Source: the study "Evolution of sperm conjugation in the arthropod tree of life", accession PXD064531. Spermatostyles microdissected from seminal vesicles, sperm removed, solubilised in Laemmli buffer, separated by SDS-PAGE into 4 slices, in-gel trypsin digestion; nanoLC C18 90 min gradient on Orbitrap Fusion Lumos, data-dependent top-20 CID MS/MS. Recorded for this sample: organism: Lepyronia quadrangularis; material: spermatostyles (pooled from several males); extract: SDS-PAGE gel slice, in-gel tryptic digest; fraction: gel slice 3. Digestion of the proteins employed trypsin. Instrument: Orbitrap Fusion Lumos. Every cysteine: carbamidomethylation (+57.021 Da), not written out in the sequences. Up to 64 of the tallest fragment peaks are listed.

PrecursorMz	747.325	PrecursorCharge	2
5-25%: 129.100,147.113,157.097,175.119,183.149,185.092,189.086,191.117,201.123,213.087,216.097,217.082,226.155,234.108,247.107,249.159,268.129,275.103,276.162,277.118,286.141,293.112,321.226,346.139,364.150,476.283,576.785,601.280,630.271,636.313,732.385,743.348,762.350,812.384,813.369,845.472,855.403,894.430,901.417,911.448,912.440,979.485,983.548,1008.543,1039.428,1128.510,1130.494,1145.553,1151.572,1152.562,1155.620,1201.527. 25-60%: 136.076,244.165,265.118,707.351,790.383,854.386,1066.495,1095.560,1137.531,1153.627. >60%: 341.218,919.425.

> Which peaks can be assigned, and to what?
175.12: y1 +R, 476.28: y4 +STI, 636.31: y5 +C, 707.35: y6 +A, 854.39: y7 +M(+15.99), 1130.49: y9 +FE, 1201.53: y10 +A, 293.11: b2 +EY, 364.15: b3 +A, 790.38: y7-CH4SO, 919.43: y8-CH4SO, 1066.50: y9-CH4SO, 1137.53: y10-CH4SO, 275.10: b2-H2O, 346.14: b3-H2O, 265.12: a2, 136.08: immonium Y

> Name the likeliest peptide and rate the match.
1. EYAFEM(+15.99)ACSTIR, 0.99

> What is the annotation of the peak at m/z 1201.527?
The signal at m/z 1201.527 corresponds to y10, namely the last 10 residues (AFEMACSTIR), charge 1+.